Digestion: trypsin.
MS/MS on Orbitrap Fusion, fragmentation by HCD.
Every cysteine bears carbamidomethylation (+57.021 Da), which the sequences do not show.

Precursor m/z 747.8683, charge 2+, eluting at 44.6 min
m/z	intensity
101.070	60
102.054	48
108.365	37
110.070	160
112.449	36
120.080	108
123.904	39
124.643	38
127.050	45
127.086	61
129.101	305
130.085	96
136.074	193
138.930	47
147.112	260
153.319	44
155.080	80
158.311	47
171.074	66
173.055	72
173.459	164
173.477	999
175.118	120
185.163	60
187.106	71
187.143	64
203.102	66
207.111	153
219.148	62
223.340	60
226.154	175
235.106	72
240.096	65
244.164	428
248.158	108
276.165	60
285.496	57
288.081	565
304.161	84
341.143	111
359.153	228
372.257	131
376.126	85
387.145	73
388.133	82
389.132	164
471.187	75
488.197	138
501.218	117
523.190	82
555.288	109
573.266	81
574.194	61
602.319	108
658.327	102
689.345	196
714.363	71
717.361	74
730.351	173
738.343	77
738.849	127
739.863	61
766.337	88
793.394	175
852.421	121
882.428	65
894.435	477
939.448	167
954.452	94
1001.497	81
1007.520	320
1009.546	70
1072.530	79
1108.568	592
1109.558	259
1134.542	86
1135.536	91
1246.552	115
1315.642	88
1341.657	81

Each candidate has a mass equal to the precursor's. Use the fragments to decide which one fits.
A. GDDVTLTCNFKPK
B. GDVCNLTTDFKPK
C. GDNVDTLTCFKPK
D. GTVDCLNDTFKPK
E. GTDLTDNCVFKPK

Option A: GDDVTLTCNFKPK.

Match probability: 99%
Annotated peaks:
| m/z | ion |
|---|---|
| 147.112 | y1 |
| 244.164 | y2 |
| 372.257 | y3 |
| 793.394 | y6 |
| 894.435 | y7 |
| 1007.520 | y8 |
| 1108.568 | y9 |
| 173.055 | b2 |
| 288.081 | b3 |
| 387.145 | b4 |
| 488.197 | b5 |
| 129.101 | y1-H2O |
| 130.085 | y1-NH3 |
| 226.154 | y2-H2O |
| 359.153 | a4 |
| 738.849 | precursor-H2O++ |
| 376.126 | internal TCN |
| 523.190 | internal TCNF |
| 120.080 | imm F |